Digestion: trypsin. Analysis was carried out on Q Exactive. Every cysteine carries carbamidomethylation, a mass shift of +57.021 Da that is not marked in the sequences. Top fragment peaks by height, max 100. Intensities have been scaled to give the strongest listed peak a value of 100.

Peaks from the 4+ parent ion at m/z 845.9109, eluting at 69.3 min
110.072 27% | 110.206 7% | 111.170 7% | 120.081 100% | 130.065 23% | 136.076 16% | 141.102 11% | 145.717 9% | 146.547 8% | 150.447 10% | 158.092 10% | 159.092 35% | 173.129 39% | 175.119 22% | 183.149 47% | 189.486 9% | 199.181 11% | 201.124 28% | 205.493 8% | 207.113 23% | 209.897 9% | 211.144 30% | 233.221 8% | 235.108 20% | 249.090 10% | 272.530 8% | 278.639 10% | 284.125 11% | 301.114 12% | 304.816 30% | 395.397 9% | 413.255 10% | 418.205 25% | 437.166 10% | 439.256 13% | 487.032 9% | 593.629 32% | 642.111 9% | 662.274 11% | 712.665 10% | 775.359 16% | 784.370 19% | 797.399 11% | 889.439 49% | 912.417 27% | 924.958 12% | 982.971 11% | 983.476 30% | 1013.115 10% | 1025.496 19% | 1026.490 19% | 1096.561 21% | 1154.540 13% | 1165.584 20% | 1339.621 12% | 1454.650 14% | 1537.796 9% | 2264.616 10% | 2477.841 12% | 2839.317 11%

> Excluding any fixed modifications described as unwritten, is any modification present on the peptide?
None to report.

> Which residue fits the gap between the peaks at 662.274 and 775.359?
The spacing comes out at 113.085. That corresponds to leucine or isoleucine (L/I), residue mass 113.084.

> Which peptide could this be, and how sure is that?
SLISMHGAWLSFSDAPLLDNAELHIEDNER
Assignment confidence: 99%

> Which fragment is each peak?
120.08 -> imm. F, 889.44 -> y15^2, 183.15 -> int(PL-CO), 173.13 -> a2, 159.09 -> imm. W, 983.48 -> b9, 211.14 -> int(PL), 201.12 -> b2, 912.42 -> y7, 110.07 -> imm. H, 418.21 -> y3, 207.11 -> int(SF-CO), 175.12 -> y1, 1096.56 -> b10, 235.11 -> int(SF), 1165.58 -> b11-H2O, 1026.49 -> b28^3, 784.37 -> y13^2, 1025.50 -> y8, 775.36 -> y6, 1454.65 -> y12, 1154.54 -> y9, 439.26 -> int(PLLD), 1339.62 -> y11, 924.96 -> y16^2, 301.11 -> int(DNA), 797.40 -> b8, 284.13 -> int(DAP), 662.27 -> y5, 437.17 -> int(SFSD), 158.09 -> y1-NH3

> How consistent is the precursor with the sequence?
+0.1 ppm, based on a calculated m/z of 845.9109.